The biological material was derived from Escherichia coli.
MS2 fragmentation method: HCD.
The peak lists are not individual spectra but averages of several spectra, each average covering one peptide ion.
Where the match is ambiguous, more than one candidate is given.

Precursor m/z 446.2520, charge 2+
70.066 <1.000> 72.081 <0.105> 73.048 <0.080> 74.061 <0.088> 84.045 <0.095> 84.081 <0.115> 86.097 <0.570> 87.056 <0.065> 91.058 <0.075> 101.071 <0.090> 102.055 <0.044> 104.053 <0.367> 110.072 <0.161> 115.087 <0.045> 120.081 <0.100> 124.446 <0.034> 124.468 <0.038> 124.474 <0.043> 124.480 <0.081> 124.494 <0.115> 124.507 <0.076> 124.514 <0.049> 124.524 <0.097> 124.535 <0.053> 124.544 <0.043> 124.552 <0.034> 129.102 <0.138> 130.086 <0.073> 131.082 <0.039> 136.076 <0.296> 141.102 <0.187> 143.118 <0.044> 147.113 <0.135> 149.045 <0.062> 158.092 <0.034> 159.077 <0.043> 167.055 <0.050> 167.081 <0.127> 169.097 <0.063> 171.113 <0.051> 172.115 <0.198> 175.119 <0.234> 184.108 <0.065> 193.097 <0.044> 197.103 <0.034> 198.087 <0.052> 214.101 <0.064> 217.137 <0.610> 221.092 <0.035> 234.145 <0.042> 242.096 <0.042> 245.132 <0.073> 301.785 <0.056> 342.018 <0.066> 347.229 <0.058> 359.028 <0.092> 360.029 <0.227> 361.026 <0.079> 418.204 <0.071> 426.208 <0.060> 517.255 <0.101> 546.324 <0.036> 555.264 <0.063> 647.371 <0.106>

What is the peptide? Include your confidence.
1. MLTAQSLK (confidence 99%)

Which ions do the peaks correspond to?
[(74.061, "Imm-T"), (84.045, "Imm-Q-NH3"), (84.081, "Imm-K-NH3"), (86.097, "Imm-L/I"), (101.071, "Imm-Q"), (104.053, "Imm-M"), (129.102, "y1-H2O"), (130.086, "y1-NH3"), (147.113, "y1"), (217.137, "a2"), (245.132, "b2"), (347.229, "y3"), (546.324, "y5"), (647.371, "y6")]

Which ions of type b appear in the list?
b2.